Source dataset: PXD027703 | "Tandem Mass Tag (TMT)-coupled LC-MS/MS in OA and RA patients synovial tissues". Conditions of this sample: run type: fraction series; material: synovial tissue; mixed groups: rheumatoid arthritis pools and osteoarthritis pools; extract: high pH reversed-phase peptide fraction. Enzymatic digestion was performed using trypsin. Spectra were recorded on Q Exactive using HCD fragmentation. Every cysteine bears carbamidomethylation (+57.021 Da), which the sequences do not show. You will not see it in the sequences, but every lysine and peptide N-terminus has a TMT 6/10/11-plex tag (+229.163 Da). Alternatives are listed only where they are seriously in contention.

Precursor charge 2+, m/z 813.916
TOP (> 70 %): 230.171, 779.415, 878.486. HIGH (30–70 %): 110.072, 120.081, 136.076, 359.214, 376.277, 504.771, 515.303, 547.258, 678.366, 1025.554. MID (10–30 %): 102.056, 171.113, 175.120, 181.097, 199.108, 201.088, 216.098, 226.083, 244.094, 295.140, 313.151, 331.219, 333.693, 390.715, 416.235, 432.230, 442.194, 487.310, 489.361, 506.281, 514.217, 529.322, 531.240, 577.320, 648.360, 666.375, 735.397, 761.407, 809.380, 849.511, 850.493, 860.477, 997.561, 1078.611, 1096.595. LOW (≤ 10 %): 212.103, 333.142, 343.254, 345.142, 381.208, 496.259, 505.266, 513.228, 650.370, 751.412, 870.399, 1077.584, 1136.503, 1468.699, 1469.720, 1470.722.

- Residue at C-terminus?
  A = alanine.

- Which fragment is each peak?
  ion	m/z
y3 +NEA	333.14
y5 +PT	531.24
b1 +E	359.21
b2 +G	416.24
b3 +V	515.30
b4 +Y	678.37
b5 +T	779.42
b6 +V	878.49
b7 +F	1025.55
b8 +A	1096.60
y2-H2O	201.09
y5-H2O	513.23
y5-NH3	514.22
b5-H2O	761.41
b6-H2O	860.48
a1	331.22
a3	487.31
a4	650.37
a6	850.49
a7	997.56
internal-PT-CO	171.11
internal-PT-H2O	181.10
internal-PT	199.11
internal-TN	216.10
internal-NE-H2O	226.08
internal-NE	244.09
internal-PTN-H2O	295.14
internal-PTN	313.15
internal-TNE	345.14
internal-PTNE	442.19
Imm-E	102.06
Imm-F	120.08
Imm-Y	136.08
whole tag	230.17

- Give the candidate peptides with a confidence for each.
  EGVYTVFAPTNEA - very high, 99%

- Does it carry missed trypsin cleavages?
  Missed cleavages: none.

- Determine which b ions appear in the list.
  b1, b2, b3, b4, b5, b6, b7 and b8.

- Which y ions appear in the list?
  y3 and y5.

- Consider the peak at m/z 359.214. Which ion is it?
  The peak at m/z 359.214 belongs to b1, i.e. the first residue (E), charge 1+.